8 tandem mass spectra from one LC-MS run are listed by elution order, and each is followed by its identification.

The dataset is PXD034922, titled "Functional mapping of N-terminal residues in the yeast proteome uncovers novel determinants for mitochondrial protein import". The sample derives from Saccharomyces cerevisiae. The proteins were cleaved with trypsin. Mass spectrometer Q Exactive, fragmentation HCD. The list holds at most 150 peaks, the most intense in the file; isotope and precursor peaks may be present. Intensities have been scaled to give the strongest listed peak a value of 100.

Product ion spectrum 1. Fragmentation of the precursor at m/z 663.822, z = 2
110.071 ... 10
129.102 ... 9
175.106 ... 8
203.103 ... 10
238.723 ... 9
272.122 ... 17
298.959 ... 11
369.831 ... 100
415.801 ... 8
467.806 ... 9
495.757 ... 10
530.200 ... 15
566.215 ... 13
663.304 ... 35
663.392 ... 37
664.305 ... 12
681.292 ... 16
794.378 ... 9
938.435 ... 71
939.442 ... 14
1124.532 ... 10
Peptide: TTSVGSLSSMSNR
ID confidence: fairly confident
Not ruled out: n/a
Explained peaks:
y_9	938.44
b_3-H2O	272.12
y_6	681.29
y_9 13C	939.44
y_11	1124.53
b_2	203.10
y_7	794.38
a_2	175.11

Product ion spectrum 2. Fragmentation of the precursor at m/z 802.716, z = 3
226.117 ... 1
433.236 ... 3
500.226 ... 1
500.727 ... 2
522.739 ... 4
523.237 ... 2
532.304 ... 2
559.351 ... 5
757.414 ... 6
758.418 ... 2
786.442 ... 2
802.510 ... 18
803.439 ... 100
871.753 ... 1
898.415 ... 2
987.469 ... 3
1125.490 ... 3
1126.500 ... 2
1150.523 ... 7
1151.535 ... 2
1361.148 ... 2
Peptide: VASHNQNFSASIYDDPQVSQAK
ID confidence: fairly confident
Not ruled out: n/a
Explained peaks:
y_10	1150.52
y_7	757.41
y_9	987.47
y_4	433.24
b_11-H2O	1125.49
b_8	898.42
y_10 13C	1151.54
y_5	532.30
y_7 13C	758.42
b_11-H2O 13C	1126.50
int PQ	226.12

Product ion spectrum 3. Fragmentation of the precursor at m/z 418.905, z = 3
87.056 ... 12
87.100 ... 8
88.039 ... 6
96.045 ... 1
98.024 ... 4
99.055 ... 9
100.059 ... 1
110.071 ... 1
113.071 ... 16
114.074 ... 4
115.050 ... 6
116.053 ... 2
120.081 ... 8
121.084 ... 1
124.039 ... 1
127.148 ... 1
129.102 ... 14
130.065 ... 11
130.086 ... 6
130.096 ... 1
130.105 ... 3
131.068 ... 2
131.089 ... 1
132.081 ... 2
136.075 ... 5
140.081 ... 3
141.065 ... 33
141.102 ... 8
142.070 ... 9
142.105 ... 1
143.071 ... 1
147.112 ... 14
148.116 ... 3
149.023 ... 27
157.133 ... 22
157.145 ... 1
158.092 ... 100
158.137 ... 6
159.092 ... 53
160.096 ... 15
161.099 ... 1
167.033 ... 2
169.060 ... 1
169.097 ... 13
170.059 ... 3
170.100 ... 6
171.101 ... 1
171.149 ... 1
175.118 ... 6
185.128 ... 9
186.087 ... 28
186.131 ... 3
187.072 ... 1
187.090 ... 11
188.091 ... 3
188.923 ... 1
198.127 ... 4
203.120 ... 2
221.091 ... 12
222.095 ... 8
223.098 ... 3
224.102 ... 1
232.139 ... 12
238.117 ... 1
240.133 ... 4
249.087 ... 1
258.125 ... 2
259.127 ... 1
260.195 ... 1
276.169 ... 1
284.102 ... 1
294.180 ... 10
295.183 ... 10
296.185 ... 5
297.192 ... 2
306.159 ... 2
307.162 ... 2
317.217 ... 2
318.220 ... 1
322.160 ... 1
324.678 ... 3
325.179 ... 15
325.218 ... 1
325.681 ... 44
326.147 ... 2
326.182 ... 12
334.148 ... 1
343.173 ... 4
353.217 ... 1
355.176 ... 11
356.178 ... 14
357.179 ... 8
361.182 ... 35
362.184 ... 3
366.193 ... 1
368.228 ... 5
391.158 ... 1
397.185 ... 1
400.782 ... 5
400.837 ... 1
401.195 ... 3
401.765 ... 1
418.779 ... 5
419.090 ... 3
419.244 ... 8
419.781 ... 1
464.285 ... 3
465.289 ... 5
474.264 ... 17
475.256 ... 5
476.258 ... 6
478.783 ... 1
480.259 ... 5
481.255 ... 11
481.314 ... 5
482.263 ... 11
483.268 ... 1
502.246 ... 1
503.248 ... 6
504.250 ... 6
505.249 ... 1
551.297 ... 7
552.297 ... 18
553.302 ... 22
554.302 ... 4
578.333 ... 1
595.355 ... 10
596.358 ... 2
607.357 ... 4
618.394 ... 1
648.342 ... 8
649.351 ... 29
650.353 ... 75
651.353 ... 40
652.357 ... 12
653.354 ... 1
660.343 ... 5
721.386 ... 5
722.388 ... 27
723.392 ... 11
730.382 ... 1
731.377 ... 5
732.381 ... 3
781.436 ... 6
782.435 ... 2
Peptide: KPAAINWIEGR
ID confidence: confident
Not ruled out: n/a
Explained peaks:
y_1-NH3	158.09
W immonium	159.09
y_3	361.18
y_4	474.26
W immonium 13C	160.10
y_2	232.14
N immonium	87.06
b_6	595.36
y_1	175.12
b_7	781.44
y_5	660.34
b_4	368.23
b_5	481.31
int PAA	240.13
y_3-H2O	343.17
b_5-NH3	464.29
y_3 13C	362.18
b_7 13C	782.44
b_6 13C	596.36
int PAAI	353.22
y_5-NH3^2	322.16
W immonium 13C2	161.10
b_6-NH3	578.33

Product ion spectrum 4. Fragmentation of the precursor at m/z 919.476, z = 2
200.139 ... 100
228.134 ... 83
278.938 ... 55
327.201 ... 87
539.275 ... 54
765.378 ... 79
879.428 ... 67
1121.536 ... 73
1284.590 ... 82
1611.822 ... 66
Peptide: QVVINYLENPESAFSK
ID confidence: fairly confident
Not ruled out: n/a
Explained peaks:
a_2	200.14
b_3	327.20
b_2	228.13
y_11	1284.59
y_7	765.38
y_10	1121.54
y_8	879.43
y_5	539.28

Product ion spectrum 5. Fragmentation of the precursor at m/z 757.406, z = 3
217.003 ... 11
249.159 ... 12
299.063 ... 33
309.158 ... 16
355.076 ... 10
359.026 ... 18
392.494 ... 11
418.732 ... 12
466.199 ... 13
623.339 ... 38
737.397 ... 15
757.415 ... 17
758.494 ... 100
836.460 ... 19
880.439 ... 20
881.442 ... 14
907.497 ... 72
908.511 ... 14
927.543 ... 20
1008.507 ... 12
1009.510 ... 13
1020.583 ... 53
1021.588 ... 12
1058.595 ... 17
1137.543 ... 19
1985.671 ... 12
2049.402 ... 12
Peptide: LPGLQNNVALLEQEQSELFK
ID confidence: fairly confident
Not ruled out: n/a
Explained peaks:
b_9	907.50
b_10	1020.58
y_7	880.44
b_8	836.46
y_9	1137.54
b_7	737.40
y_7 13C	881.44
y_8 13C	1009.51
b_10 13C	1021.59
y_8	1008.51

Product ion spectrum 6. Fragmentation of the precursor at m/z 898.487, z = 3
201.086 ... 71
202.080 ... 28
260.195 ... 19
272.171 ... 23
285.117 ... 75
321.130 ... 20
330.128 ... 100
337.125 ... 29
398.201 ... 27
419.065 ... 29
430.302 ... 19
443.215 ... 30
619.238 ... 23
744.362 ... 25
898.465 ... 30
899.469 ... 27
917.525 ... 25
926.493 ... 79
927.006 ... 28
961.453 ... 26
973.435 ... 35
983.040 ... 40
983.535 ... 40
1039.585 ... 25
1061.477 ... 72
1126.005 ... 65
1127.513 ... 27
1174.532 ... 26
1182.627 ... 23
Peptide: NSTIEALISINNQLHQTDSAIGILK
ID confidence: fairly confident
Not ruled out: n/a
Explained peaks:
y_17^2	926.49
b_3-H2O	285.12
y_18^2	983.04
y_18^2 13C	983.54
b_2	202.08
b_4-H2O	398.20
y_9	917.53
y_19^2	1039.59
y_11	1182.63
y_4	430.30
y_2	260.20

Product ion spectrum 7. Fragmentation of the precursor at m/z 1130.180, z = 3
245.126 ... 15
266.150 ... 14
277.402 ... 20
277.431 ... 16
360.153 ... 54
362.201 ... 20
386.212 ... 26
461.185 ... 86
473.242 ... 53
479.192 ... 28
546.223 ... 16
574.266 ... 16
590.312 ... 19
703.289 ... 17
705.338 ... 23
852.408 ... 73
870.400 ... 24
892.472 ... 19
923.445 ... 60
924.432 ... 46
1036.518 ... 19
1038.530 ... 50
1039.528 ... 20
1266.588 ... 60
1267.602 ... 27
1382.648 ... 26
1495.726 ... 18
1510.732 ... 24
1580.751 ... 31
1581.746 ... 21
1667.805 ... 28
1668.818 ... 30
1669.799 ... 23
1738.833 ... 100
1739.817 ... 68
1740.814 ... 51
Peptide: SYPSEFANQNQGGAQAPFDIDDLAFDLDGTGK
ID confidence: fairly confident
Not ruled out: n/a
Explained peaks:
y_16	1738.83
y_8	852.41
y_12	1266.59
y_9	923.45
int PFD	360.15
y_12 13C	1267.60
y_7	705.34
y_4	362.20
y_10	1036.52
y_6	590.31
int PFDIDD	703.29
b_5-H2O	546.22

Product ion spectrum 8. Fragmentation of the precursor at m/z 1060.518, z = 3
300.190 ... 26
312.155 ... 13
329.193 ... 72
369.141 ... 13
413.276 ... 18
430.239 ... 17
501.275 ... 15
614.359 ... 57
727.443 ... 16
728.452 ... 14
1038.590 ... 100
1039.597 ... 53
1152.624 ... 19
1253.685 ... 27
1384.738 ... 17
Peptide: SVLLTGGDSLEEQFGMMMTNPDVIIATPGR
ID confidence: fairly confident
Not ruled out: n/a
Explained peaks:
y_10	1038.59
y_3	329.19
y_6	614.36
y_10 13C	1039.60
y_12	1253.69
b_3	300.19
y_11	1152.62
b_4	413.28
y_4	430.24
y_7	727.44
y_5	501.28
y_7 13C	728.45
int PDV	312.16